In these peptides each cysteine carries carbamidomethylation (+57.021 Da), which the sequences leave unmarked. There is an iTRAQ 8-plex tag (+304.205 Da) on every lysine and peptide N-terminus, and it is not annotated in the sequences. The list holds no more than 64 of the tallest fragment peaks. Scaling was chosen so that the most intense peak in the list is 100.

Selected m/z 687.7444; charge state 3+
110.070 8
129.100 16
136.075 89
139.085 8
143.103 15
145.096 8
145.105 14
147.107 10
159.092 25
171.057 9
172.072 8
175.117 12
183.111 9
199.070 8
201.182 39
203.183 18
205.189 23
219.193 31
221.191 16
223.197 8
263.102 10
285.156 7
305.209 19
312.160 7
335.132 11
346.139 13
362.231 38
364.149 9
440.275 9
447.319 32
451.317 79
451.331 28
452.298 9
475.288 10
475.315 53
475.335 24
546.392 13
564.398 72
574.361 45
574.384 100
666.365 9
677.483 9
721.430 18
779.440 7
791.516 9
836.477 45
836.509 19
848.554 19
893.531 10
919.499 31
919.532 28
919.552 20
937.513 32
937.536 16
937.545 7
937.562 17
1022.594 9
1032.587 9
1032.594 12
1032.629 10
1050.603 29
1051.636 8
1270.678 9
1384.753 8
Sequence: GLVFDTLYGNLLK (very high, 99%)
Mods: only the fixed ones | Error: -0.9 ppm | Share of listed intensity explained: 54% | Backbone bonds with an ion: 11 of 12 | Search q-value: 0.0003 | Source protein: Cytosolic purine 5'-nucleotidase (NT5C2, A0ABI7W0A3) | Species: Felis catus | Neutral mass: 2060.211 Da
Interpreted peaks:
136.075	Y immonium
172.072	int(GN)
263.102	int(FD)
285.156	int(GNL)
305.209	tag ion
335.132	int(YGN)
346.139	int(FDT-H2O)
362.231	b1
364.149	int(FDT)
447.319	a2
451.317	y1
475.315	b2
546.392	a3
564.398	y2
574.384	b3
677.483	y3
791.516	y4
836.477	b5
848.554	y5
919.532	b6-H2O
937.536	b6
1032.594	b7-H2O
1050.603	b7
1270.678	b9
1384.753	b10

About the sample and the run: Source species: Felis catus. Cats were orally infected with Toxoplasma gondii PRU cysts or given PBS, and six organs were harvested on day 7 post-infection. iTRAQ 8-plex proteomics compared infected and control cats in each organ. Recorded for this sample: time: 7 days post-infection. Proteins were digested with trypsin. Acquired on TripleTOF 5600.